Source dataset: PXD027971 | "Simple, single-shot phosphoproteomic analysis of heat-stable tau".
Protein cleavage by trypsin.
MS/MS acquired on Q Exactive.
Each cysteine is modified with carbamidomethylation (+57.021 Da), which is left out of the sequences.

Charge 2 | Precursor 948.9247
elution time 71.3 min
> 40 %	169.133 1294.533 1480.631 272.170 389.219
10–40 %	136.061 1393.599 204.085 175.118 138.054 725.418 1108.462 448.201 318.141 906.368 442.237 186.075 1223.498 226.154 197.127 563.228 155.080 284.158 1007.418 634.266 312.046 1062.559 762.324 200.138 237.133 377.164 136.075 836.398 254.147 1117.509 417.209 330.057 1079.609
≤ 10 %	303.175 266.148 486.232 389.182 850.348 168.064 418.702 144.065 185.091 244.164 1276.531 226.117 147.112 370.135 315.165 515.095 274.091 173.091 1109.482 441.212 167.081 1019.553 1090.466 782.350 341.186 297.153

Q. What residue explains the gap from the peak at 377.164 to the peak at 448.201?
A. Between the peaks lies a gap of 71.037, matching alanine (A), for which the residue mass is 71.037.

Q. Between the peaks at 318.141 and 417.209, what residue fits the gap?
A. A gap of 99.068 fits valine (V), residue mass 99.068.

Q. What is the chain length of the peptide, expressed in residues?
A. Residues: 20.

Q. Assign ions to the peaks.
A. 136.075 = Y immonium, 254.147 = internal GPV, 266.148 = internal PVS-H2O, 284.158 = internal PVS, 315.165 = internal DAK, 318.141 = b3, 377.164 = y3, 417.209 = b4, 448.201 = y4, 486.232 = b5-H2O, 563.228 = y5, 634.266 = y6, 762.324 = y8, 906.368 = y10, 1007.418 = y11, 1090.466 = y12-H2O, 1108.462 = y12, 1117.509 = b12-H2O, 1223.498 = y13, 1276.531 = y14-H2O, 1294.533 = y14, 1393.599 = y15, 1480.631 = y16

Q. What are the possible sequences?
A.
* YGPVSVADTTGSGAADAKDD, 99%

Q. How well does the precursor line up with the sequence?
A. The mass error is -1.9 ppm, as the calculated m/z is 948.9265.

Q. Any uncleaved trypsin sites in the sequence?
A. It contains 1, located after K18.

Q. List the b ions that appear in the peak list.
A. b3 and b4.

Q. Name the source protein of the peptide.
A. Elongation factor 1-beta (Eef1b2, A6IPG1, Rattus norvegicus), residues 79 to 98.